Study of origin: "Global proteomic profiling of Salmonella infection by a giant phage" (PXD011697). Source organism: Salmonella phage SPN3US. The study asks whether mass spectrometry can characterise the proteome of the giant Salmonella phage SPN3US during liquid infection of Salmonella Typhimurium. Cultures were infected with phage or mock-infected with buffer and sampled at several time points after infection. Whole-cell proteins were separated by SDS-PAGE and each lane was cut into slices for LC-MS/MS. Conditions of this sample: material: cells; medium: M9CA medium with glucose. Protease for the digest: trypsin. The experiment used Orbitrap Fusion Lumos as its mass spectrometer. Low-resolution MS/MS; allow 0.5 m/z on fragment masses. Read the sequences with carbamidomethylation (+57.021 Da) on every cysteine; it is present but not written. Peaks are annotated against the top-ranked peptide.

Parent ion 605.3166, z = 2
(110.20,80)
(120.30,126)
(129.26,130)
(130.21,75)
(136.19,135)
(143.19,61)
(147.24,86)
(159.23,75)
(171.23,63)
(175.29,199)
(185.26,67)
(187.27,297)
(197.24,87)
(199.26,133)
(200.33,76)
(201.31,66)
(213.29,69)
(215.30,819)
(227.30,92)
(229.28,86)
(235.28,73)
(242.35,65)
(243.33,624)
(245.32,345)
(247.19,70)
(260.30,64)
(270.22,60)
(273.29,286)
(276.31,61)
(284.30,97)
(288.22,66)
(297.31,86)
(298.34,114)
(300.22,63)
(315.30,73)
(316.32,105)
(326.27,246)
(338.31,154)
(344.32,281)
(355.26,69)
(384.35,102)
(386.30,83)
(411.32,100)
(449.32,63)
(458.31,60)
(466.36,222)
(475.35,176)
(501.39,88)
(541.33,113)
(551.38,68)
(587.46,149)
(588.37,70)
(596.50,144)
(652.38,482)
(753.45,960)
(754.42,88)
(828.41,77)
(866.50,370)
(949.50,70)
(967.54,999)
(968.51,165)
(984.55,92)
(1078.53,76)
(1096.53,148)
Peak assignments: 136.19 -> imm(Y), 159.23 -> imm(W), 175.29 -> y1, 215.30 -> a2, 243.33 -> b2, 316.32 -> a3, 326.27 -> b3-H2O, 338.31 -> y2, 344.32 -> b3, 449.32 -> y3-NH3, 466.36 -> y3, 475.35 -> y7-H2O++, 596.50 -> p-H2O++, 652.38 -> y4, 753.45 -> y5, 754.42 -> y5 iso1, 866.50 -> y6, 949.50 -> y7-H2O, 967.54 -> y7, 968.51 -> y7 iso1, 1078.53 -> y8-H2O, 1096.53 -> y8
Top hit: LETLTWQYR
Reliability: 0.99
PTMs: none
Monoisotopic mass: 1208.6190 Da
Share of listed intensity explained: 61%